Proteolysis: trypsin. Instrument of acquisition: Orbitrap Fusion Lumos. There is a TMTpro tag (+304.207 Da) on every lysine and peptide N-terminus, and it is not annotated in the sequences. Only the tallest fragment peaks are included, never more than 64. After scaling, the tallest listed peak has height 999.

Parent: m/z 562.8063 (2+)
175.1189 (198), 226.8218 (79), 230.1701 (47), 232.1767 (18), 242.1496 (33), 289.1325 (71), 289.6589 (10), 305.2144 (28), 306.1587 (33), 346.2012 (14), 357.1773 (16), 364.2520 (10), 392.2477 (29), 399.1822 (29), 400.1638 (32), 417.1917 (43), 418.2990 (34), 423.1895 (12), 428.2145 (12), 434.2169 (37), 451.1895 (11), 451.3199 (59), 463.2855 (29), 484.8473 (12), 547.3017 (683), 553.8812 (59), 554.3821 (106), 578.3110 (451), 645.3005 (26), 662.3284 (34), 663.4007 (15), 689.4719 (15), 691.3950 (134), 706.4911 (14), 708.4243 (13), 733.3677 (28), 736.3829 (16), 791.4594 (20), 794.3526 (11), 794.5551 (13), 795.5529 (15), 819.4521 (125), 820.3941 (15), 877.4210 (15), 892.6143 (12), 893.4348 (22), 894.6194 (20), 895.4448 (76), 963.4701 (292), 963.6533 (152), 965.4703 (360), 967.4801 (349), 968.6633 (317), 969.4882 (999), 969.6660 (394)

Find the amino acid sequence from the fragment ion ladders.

Neutral precursor mass: 1123.598 Da, from m/z 562.8063 at charge 2+.

Stepping through the y ions from the C-terminus, beginning from water plus a proton (19.018):
y1 175.1189: +156.1011 = R
y2 306.1587: +131.0398 = M
y3 434.2169: +128.0582 = Q
y4 547.3017: +113.0848 = L/I
y5 662.3284: +115.0267 = D
y6 733.3677: +71.0393 = A
Subtracting the last y ion from MH+: 391.24 = S with the terminal +304.21

b series, reading in from the N-terminus, initial value a proton (1.007):
b1 392.2477: +391.2404 = S with the terminal +304.21
b2 463.2855: +71.0378 = A
b3 578.3110: +115.0255 = D
b4 691.3950: +113.0840 = L/I
b5 819.4521: +128.0571 = Q
Subtract the last b ion from the whole peptide (MH+, less water): 287.14 = possibly M + R, or T + W (order not shown)

Record: peptide SADIQMR, matched; mass 1123.598 Da, calculated. Note that the steps do not separate L from I.

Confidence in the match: near certain, 99%
Interpreted peaks:
mz,ion
175.1189,y1
289.1325,y2-NH3
305.2144,tag ion
306.1587,y2
357.1773,int DIQ
364.2520,a1
392.2477,b1
417.1917,y3-NH3
428.2145,int ADIQ
434.2169,y3
463.2855,b2
547.3017,y4
578.3110,b3
645.3005,y5-NH3
662.3284,y5
663.4007,a4
691.3950,b4
733.3677,y6
791.4594,a5
819.4521,b5